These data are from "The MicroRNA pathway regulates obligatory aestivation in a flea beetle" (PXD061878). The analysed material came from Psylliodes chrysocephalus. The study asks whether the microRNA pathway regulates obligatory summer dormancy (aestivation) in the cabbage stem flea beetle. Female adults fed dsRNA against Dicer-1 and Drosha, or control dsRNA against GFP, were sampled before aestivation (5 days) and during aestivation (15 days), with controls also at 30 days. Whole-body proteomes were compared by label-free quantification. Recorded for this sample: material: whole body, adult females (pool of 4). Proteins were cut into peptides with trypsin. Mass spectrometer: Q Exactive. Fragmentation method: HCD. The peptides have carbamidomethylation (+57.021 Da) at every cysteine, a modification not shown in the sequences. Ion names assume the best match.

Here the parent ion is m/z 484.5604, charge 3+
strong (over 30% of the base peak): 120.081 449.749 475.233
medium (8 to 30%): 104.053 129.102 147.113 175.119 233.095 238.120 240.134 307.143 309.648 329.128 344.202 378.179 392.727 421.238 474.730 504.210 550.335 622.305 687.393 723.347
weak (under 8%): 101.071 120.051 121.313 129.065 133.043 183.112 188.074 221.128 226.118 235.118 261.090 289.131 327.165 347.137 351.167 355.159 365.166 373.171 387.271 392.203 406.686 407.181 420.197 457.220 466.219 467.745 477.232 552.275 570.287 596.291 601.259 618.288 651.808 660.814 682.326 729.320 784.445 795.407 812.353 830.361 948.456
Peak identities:
101.07,imm(Q)
104.05,imm(M)
120.08,imm(F)
129.10,y1-H2O
133.04,imm(C(cam))
147.11,y1
226.12,internal PQ
233.10,a2
238.12,y4(2+)
261.09,b2
289.13,y2-H2O
307.14,y2
327.17,internal PQT
329.13,internal PAC
355.16,internal EKD-H2O
365.17,b6(2+)
373.17,internal EKD
378.18,y3
406.69,b7-H2O(2+)
407.18,b7-NH3(2+)
457.22,y4-H2O
466.22,y8-NH3(2+)
474.73,y8(2+)
475.23,y4
504.21,b4
596.29,y10(2+)
601.26,b5
622.31,y5
651.81,y11-H2O(2+)
660.81,y11(2+)
723.35,y6
729.32,b6
812.35,b7-H2O
830.36,b7
948.46,y8
Match: MEKDPQTFPACK (0.99)
Mass error: +0.6 ppm; Intensity explained: 63%; Backbone bonds with an ion: 10 of 11; Source protein: Uncharacterized protein (PSYICH_LOCUS2983, A0A9P0CMK9); Taxon: Psylliodes chrysocephalus; Precursor neutral mass: 1450.659 Da; Order not shown by the fragments: K3-D4